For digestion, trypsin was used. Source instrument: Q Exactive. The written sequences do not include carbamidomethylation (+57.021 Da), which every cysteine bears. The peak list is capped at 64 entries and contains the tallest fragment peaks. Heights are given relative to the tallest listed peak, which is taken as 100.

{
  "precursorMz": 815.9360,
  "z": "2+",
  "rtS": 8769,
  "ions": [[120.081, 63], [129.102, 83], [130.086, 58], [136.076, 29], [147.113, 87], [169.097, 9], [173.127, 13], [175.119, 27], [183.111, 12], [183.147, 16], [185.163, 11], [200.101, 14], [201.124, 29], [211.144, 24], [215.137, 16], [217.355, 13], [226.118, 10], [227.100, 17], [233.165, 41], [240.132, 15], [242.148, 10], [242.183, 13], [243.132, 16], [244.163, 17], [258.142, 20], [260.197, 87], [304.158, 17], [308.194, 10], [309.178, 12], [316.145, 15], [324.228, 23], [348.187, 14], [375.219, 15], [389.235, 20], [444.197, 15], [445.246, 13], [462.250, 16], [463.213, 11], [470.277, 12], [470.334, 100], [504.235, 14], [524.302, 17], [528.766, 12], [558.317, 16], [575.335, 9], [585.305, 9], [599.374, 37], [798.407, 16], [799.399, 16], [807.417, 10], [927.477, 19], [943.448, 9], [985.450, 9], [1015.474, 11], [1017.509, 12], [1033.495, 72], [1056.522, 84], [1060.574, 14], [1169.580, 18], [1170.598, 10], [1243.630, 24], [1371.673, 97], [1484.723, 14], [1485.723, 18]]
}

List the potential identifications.
#1 AQLRDTELELSDLK: confident, 99%

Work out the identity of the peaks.
1371.673	b12
147.113	y1
260.197	y2
1056.522	b9
129.102	y1-H2O
130.086	y1-NH3
927.477	b8
1485.723	b13 isotope
558.317	y5-NH3
462.250	y4
316.145	internal LSD
375.219	y3
1484.723	b13
200.101	b2
242.183	y2-H2O
528.766	b9 2+
807.417	parent-NH3 2+
575.335	y5
585.305	b10 2+

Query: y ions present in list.
y1, y2, y3, y4 and y5.

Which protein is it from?
Protein phosphatase 1 regulatory subunit 12A (ppp1r12a, Q6DRG7), residues 967 to 980.

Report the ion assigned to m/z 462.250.
The signal at m/z 462.250 corresponds to y4, namely the last 4 residues (SDLK), charge 1+.

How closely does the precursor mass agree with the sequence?
Error +0.1 ppm vs. calculated m/z 815.9360.